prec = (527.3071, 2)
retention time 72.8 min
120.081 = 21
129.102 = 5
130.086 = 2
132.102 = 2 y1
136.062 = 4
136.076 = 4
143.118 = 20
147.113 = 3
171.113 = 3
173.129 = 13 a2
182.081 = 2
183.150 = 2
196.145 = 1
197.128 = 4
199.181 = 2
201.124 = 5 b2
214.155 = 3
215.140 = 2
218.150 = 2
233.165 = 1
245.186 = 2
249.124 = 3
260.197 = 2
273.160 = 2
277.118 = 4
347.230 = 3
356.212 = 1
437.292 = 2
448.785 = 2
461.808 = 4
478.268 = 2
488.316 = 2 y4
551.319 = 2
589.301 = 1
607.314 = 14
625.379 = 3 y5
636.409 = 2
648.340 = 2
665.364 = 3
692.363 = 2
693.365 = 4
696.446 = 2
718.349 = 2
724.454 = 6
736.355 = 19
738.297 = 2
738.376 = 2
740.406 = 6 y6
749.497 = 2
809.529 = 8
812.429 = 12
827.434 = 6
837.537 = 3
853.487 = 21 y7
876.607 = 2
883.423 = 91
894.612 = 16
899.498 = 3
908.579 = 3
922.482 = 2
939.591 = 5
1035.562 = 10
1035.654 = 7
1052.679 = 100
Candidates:
* TVIDHLRSL: 0.90
Modified residues: none
Chemical formula: C46H80N14O14
Calculated monoisotopic mass: 1052.5978 Da
Measured neutral mass: 1052.600 Da
Likely also present: AVFEEMSLK, charge 2, m/z 527.27; its peaks: 147.113 = y1, 171.113 = b2, 260.197 = y2, 347.230 = y3, 478.268 = y4, 607.314 = y5, 736.355 = y6, 883.423 = y7

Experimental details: The sample comes from Homo sapiens. These are peptides measured without any protease digest. Spectra from Orbitrap Ascend.